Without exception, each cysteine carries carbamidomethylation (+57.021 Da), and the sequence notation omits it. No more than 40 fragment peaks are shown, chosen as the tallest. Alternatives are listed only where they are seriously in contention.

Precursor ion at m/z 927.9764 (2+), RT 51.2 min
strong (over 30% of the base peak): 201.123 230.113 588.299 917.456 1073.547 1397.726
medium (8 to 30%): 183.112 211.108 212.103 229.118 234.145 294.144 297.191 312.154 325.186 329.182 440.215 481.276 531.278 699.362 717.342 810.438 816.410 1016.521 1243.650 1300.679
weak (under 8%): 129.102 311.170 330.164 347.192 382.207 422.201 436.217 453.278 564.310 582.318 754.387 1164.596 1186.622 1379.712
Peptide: EVTQPGGIGVTVEGPAESK - secure
Mods: none | Mass error: +0.6 ppm | Intensity explained: 87% | Protein: Uncharacterized protein (DPMN_118122, A0A9D4JN80) | Position in protein: 2416-2434 | Observed mass: 1853.938 Da | Order not fixed by the main ion series: E1-V2, P15-E17, S18-K19
Peak assignments:
m/z 234.145: y2
m/z 531.278: y5
m/z 588.299: y6
m/z 717.342: y7
m/z 816.410: y8
m/z 917.456: y9
m/z 1016.521: y10
m/z 1073.547: y11
m/z 1186.622: y12
m/z 1243.650: y13
m/z 1300.679: y14
m/z 1397.726: y15
m/z 699.362: y15^2
m/z 229.118: b2
m/z 330.164: b3
m/z 129.102: y1-H2O
m/z 1379.712: y15-H2O
m/z 754.387: y16-H2O^2
m/z 211.108: b2-H2O
m/z 312.154: b3-H2O
m/z 440.215: b4-H2O
m/z 201.123: a2
m/z 212.103: internal-PGG
m/z 230.113: internal-TQ
m/z 311.170: internal-VTQ-H2O
m/z 325.186: internal-PGGI
m/z 329.182: internal-VTQ
m/z 382.207: internal-PGGIG
m/z 481.276: internal-PGGIGV

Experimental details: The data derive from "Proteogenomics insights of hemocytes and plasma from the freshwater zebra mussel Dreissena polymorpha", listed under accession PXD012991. Derived from Dreissena polymorpha. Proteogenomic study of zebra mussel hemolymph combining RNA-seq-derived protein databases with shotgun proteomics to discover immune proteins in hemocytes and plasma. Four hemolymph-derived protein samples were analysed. Enzyme: trypsin. Instrument | Q Exactive.